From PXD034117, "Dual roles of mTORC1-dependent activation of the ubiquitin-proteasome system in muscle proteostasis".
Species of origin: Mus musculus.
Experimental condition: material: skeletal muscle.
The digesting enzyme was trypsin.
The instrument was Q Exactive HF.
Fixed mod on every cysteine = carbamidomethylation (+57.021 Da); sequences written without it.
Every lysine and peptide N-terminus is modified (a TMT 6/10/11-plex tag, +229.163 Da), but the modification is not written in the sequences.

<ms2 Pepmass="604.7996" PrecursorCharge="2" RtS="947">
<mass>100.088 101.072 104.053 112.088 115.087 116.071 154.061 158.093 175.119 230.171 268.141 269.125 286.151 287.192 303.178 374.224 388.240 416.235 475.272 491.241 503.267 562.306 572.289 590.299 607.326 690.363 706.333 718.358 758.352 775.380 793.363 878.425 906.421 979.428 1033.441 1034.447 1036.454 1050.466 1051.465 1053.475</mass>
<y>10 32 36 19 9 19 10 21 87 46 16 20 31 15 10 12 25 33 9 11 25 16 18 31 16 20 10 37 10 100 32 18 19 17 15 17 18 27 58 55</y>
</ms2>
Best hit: GESSQGMQR
Match probability: 0.99
Theoretical neutral mass: 1207.5818 Da; Bonds covered: 8 of 8; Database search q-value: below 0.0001
Fragment matches: 775.380 -> b6, 175.119 -> y1, 230.171 -> cleaved tag, 718.358 -> b5, 104.053 -> Imm-M, 416.235 -> b2, 793.363 -> y7, 101.072 -> Imm-Q, 590.299 -> b4, 286.151 -> y2-17, 503.267 -> b3, 388.240 -> a2, 158.093 -> y1-17, 690.363 -> a5, 906.421 -> b7, 112.088 -> Imm-R-17, 572.289 -> b4-18, 878.425 -> a7, 562.306 -> a4, 287.192 -> b1, 491.241 -> y4, 706.333 -> y6, 303.178 -> y2, 758.352 -> b6-17, 475.272 -> a3